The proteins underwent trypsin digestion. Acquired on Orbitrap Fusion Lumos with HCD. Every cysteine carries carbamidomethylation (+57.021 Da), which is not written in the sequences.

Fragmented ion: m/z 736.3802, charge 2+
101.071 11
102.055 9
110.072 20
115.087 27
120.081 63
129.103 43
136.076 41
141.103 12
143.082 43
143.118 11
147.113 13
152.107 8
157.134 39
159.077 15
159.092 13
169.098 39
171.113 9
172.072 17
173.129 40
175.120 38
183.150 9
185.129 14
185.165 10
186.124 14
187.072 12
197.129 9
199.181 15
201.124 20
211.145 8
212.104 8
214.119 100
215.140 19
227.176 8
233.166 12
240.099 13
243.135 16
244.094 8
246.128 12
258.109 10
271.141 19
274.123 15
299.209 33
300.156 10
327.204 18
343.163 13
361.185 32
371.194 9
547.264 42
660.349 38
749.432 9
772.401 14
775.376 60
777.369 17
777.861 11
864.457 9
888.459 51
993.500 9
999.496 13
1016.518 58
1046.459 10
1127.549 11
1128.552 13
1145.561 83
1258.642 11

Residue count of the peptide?
It has 13 residues.

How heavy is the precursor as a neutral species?
Neutral mass = 2 × (m/z − 1.00728) = 1470.746 Da.

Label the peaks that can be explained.
Imm-Q	101.071
Imm-E	102.055
a2	115.087
b2	143.082
AI-CO internal	157.134
GE-CO internal	159.077
Imm-W	159.092
y1	175.120
AI internal	185.129
a3	186.124
GE internal	187.072
b3	214.119
IE-CO internal	215.140
EQ-H2O internal	240.099
IE internal	243.135
EQ internal	258.109
a4	299.209
b4	327.204
y3	361.185
IEQ internal	371.194
y4	547.264
y5	660.349
y6	775.376
y7	888.459
y8-NH3	999.496
y8	1016.518
y9-H2O	1127.549
y9-H2O M+1	1128.552
y9	1145.561
y10	1258.642

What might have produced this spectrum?
AAAIEQLDIWGER 0.99

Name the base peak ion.
For m/z 214.119, the assignment is b3: the first 3 residues (AAA), charge 1+.

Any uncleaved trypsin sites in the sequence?
No missed cleavages.

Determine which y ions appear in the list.
y1, y3, y4, y5, y6, y7, y8, y9 and y10.

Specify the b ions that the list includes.
b2, b3 and b4.